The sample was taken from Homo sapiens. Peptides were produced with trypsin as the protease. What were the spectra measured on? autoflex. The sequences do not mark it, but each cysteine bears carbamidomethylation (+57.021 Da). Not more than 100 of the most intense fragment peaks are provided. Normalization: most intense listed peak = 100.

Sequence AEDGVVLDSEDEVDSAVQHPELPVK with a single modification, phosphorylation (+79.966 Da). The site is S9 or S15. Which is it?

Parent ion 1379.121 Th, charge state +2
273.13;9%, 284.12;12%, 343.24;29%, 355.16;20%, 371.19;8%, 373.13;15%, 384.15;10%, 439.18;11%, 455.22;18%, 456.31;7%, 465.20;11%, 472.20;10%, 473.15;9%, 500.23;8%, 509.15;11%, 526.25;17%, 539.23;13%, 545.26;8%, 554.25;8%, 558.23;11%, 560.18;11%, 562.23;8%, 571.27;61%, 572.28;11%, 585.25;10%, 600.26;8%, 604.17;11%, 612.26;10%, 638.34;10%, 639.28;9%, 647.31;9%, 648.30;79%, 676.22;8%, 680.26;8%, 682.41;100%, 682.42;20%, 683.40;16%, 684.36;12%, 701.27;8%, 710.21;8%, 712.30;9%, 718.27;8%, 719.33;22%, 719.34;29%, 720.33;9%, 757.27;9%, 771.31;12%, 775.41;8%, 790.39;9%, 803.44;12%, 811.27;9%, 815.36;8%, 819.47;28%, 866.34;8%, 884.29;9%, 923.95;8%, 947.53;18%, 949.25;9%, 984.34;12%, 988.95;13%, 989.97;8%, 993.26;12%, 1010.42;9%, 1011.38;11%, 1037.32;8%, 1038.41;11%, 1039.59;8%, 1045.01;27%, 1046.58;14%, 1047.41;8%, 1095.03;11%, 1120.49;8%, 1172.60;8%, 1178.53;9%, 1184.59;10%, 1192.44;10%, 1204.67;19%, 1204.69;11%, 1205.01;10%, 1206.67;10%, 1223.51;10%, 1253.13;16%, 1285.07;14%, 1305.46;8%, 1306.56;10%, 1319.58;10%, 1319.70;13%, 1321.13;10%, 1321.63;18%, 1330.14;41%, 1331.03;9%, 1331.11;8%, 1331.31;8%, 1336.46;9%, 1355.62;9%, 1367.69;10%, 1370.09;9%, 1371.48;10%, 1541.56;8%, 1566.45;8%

The modified site is S9, giving AEDGVVLDS[+79.9663]EDEVDSAVQHPELPVK. The assignment to S9 agrees with y11 at 1204.67 and y12 at 1319.70, while the assignment to S15 does not.

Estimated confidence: confident
Peak assignments: {"y3": 343.24, "DGVV internal": 371.19, "b4": 373.13, "y4": 456.31, "b5": 472.20, "b6": 571.27, "y6": 682.41, "b7": 684.36, "y7": 819.47, "y8": 947.53, "b19²⁺": 1038.41, "y19-H3PO4²⁺": 1045.01, "y9": 1046.58, "y22-H3PO4²⁺": 1172.60, "b11-H2O": 1192.44, "y11": 1204.67, "y12": 1319.70, "precursor-H3PO4²⁺": 1330.14}